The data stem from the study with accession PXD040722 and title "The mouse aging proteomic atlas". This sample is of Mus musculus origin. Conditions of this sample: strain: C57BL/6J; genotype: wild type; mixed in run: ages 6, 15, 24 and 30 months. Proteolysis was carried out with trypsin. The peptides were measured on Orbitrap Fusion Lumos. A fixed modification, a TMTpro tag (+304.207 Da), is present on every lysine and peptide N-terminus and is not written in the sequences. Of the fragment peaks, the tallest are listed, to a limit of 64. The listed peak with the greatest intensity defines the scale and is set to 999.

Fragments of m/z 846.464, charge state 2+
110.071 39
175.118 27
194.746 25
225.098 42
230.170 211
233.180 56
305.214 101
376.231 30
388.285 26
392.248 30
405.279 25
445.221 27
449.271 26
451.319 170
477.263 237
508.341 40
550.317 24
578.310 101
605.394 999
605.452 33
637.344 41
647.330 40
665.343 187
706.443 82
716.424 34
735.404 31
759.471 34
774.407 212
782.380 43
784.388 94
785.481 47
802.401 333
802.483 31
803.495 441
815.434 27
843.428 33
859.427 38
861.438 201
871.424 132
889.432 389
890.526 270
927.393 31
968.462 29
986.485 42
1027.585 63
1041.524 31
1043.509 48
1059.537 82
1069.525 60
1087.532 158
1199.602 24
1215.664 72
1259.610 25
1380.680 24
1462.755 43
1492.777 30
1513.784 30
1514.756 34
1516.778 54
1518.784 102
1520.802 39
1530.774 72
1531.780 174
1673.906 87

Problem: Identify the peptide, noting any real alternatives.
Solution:
1. GDTSHSPTPGK, 99%

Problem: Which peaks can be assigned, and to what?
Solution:
110.071	immonium H
225.098	int(SH)
305.214	whole tag
445.221	b(6)++
449.271	a(2)
451.319	y(1)
477.263	b(2)
508.341	y(2)
550.317	a(3)
578.310	b(3)
605.394	y(3)
637.344	a(4)
647.330	b(4)-H2O
665.343	b(4)
706.443	y(4)
774.407	a(5)
784.388	b(5)-H2O
785.481	y(5)-H2O
802.401	b(5)
803.495	y(5)
861.438	a(6)
871.424	b(6)-H2O
889.432	b(6)
890.526	y(6)
986.485	b(7)
1027.585	y(7)
1059.537	a(8)
1069.525	b(8)-H2O
1087.532	b(8)
1215.664	y(9)

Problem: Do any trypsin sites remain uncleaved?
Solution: No site was missed.